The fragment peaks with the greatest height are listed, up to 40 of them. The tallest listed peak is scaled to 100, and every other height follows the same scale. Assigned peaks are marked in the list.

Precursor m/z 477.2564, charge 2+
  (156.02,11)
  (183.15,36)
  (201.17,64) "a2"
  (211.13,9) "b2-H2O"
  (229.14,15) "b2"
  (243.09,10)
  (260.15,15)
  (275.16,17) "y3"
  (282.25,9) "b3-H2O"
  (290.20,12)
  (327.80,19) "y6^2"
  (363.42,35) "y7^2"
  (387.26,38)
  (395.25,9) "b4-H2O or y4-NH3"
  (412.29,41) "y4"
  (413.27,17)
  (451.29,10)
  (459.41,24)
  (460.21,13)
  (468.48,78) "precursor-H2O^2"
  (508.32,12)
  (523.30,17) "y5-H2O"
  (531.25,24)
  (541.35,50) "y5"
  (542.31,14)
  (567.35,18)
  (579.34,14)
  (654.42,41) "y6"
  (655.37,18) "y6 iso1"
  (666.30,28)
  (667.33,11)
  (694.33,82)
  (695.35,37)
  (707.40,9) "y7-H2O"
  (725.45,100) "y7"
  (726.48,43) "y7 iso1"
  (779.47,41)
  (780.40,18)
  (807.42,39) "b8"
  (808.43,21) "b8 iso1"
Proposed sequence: EVALEHGAK [almost certain, 99%]
Chemical formula: C41H68N12O14 | Calculated mass: 952.4978 Da | Precursor error: +0.5 ppm | Neutral mass: 952.498 Da | Order not shown by the fragments: E1-V2, G7-A8

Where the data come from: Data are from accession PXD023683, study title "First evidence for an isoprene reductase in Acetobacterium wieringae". Experimental condition: organism: enrichment culture (Acetobacterium wieringae and Comamonas sp.); material: cells; medium: H2/bicarbonate minimal medium; treatment: no isoprene; time: 10 days. Proteolysis: trypsin. Acquired on Orbitrap Fusion Lumos with HCD. Fragment tolerance: 0.5 m/z.